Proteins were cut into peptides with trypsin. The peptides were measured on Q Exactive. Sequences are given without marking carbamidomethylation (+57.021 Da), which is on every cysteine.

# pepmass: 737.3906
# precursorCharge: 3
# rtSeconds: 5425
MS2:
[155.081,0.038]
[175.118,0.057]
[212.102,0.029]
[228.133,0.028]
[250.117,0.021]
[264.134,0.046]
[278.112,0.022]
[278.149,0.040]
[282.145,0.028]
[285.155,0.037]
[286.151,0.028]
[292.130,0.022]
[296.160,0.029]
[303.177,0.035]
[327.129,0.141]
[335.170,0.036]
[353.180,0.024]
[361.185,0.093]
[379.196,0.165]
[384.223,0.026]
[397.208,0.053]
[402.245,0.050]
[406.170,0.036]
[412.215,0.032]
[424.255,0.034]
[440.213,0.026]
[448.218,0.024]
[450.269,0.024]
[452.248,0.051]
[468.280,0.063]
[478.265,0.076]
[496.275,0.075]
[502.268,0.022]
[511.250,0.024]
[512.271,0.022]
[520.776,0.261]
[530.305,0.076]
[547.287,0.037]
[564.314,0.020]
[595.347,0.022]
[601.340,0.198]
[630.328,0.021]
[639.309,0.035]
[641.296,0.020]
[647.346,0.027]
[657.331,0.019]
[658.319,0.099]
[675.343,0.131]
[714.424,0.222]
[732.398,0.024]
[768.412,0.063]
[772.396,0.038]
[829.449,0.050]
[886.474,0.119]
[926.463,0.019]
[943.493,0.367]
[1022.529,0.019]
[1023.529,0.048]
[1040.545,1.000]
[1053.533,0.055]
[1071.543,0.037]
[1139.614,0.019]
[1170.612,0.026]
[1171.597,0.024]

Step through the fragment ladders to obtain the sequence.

Precursor at m/z 737.3906 and 3+, hence neutral mass 2209.150 Da.

y series | from C-terminus | start H2O + H+ (19.018):
y1 175.118: +156.100 = R
y2 303.177: +128.059 = Q
y3 402.245: +99.068 = V
y4 530.305: +128.060 = Q
y5 601.340: +71.035 = A
y6 714.424: +113.084 = L/I
y7 829.449: +115.025 = D
y8 886.474: +57.025 = G
y9 943.493: +57.019 = G
y10 1040.545: +97.052 = P
y11 1139.614: +99.069 = V
Gap from the last y ion to MH+: 1070.54 = residues left unassigned

b series, read from the N-terminus, beginning at a proton (1.007):
b(n) 384.223: +383.216 = residues left unassigned
b(n) 547.287: +163.064 = Y
b(n) 675.343: +128.056 = Q
b(n) 772.396: +97.053 = P
b(n) 1071.543: +299.147 = a gap that fits L/I + W (order open)
b(n) 1170.612: +99.069 = V

Putting the steps together: <gap 383.216>YQP<gap 299.147>VPGGDLAQVQR. This is not a full sequence. Any L could be I.

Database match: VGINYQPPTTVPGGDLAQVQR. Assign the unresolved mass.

VGIN weighs 383.217, for the gap of 383.216.
PTT weighs 299.148, for the gap of 299.147.
The whole peptide comes to 2209.149 Da, against 2209.150 measured.

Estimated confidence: 0.99
Fragment ions: 155.081 = internal PG | 175.118 = y1 | 212.102 = internal PGG | 228.133 = internal IN | 250.117 = internal NY-28 | 264.134 = internal YQ-28 | 278.112 = internal NY | 278.149 = internal PPT-18 | 285.155 = internal GIN | 286.151 = y2-17 | 292.130 = internal YQ | 296.160 = internal PPT | 303.177 = y2 | 327.129 = internal PGGD | 384.223 = b4 | 397.208 = internal PPTT | 402.245 = y3 | 406.170 = internal NYQ | 440.213 = internal PGGDL | 448.218 = internal GINY | 496.275 = internal PPTTV | 511.250 = internal PGGDLA | 520.776 = y10(2+) | 530.305 = y4 | 547.287 = b5 | 601.340 = y5 | 647.346 = a6 | 657.331 = b6-18 | 658.319 = b6-17 | 675.343 = b6 | 714.424 = y6 | 768.412 = y15(2+) | 772.396 = b7 | 829.449 = y7 | 886.474 = y8 | 926.463 = y9-17 | 943.493 = y9 | 1022.529 = y10-18 | 1040.545 = y10 | 1053.533 = b10-18 | 1071.543 = b10 | 1139.614 = y11 | 1170.612 = b11